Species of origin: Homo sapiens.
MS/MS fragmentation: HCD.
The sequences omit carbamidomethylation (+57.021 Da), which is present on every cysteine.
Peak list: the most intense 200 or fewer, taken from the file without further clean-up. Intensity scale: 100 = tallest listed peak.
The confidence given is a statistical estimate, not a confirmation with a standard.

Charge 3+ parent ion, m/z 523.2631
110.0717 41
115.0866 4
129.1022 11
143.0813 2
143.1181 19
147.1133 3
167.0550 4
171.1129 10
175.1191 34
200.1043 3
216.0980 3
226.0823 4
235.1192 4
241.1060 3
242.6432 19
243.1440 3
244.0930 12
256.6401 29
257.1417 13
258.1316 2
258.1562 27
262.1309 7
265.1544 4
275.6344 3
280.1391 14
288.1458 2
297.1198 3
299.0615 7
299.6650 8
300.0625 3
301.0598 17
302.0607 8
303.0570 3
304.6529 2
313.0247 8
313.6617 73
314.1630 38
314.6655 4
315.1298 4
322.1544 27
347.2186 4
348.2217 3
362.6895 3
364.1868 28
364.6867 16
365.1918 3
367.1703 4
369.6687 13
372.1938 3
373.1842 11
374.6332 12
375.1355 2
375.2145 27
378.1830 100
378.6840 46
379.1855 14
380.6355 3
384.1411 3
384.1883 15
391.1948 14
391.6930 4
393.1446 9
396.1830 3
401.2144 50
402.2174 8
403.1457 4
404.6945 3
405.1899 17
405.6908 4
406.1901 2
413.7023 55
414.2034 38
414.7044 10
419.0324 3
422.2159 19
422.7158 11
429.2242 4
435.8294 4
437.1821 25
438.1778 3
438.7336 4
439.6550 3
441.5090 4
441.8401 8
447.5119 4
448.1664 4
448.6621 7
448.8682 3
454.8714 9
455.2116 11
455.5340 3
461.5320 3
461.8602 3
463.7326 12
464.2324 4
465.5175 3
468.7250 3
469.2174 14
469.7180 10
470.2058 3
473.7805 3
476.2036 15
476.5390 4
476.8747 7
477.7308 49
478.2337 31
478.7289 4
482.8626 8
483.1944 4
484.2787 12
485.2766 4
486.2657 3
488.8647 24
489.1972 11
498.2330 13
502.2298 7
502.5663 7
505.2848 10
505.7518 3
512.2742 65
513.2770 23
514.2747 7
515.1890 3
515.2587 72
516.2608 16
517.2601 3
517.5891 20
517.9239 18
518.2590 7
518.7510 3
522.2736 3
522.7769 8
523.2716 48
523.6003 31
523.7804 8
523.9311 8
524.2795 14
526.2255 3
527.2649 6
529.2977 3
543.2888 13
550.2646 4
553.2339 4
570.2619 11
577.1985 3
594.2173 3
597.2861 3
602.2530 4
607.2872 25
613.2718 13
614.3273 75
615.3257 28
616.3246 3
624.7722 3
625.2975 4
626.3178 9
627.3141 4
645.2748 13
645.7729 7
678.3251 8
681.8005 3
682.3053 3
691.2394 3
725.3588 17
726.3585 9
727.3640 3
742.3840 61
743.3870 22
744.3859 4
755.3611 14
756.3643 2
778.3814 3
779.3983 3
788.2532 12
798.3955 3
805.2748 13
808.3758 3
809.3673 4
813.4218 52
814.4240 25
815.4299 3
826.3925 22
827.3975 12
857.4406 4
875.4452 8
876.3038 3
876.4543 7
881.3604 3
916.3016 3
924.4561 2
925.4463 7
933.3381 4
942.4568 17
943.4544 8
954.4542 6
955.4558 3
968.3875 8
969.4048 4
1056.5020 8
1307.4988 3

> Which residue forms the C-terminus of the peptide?
R, arginine.

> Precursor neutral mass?
The neutral mass is 1566.767 Da, from (m/z − 1.00728) × 3.

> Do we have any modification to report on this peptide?
No, nothing to report.

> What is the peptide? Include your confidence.
RAFHNEAQVNPER, 99%

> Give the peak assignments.
110.0717 immonium H, 175.1191 y1, 200.1043 internal AQ, 216.0980 internal NE-CO, 226.0823 internal NE-H2O, 244.0930 internal NE, 256.6401 b4(2+), 257.1417 b4(2+) iso1, 258.1316 y4(2+), 297.1198 internal NEA-H2O, 304.6529 b5-H2O(2+), 313.6617 b5(2+), 314.1630 b5(2+) iso1, 314.6655 b5(2+) iso2, 315.1298 internal NEA, 347.2186 a3, 362.6895 y6-H2O(2+), 369.6687 b6-NH3(2+), 375.2145 b3, 378.1830 b6(2+), 378.6840 b6(2+) iso1, 379.1855 b6(2+) iso2, 384.1883 y3-NH3, 401.2144 y3, 402.2174 y3 iso1, 404.6945 b7-H2O(2+), 405.1899 b7-NH3(2+), 405.6908 b7-NH3(2+) iso1, 406.1901 b7-NH3(2+) iso2, 413.7023 b7(2+), 414.2034 b7(2+) iso1, 414.7044 b7(2+) iso2, 468.7250 b8-H2O(2+), 469.2174 b8-NH3(2+), 469.7180 b8-NH3(2+) iso1, 477.7308 b8(2+), 478.2337 b8(2+) iso1, 484.2787 a4, 498.2330 y4-NH3, 512.2742 b4, 513.2770 b4 iso1, 515.2587 y4, 516.2608 y4 iso1, 517.2601 y4 iso2, 517.5891 precursor-NH3(3+), 517.9239 precursor-NH3(3+) iso1, 518.2590 precursor-NH3(3+) iso2, 518.7510 b9-NH3(2+), 527.2649 b9(2+), 597.2861 y10(2+), 614.3273 y5, 615.3257 y5 iso1, 616.3246 y5 iso2, 626.3178 b5, 725.3588 y6-NH3, 726.3585 y6-NH3 iso1, 727.3640 a6, 742.3840 y6, 743.3870 y6 iso1, 744.3859 y6 iso2, 755.3611 b6, 756.3643 b6 iso1, 798.3955 a7, 809.3673 b7-NH3, 813.4218 y7, 814.4240 y7 iso1, 815.4299 y7 iso2, 826.3925 b7, 827.3975 b7 iso1, 924.4561 y8-H2O, 925.4463 y8-NH3, 942.4568 y8, 943.4544 y8 iso1, 954.4542 b8, 955.4558 b8 iso1, 1056.5020 y9

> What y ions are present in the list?
y1, y3, y4, y5, y6, y7, y8, y9 and y10.

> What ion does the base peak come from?
The ion at m/z 378.1830 is b6(2+), corresponding to the first 6 residues (RAFHNE), charge 2+.

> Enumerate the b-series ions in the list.
b3, b4, b5, b6, b7, b8 and b9.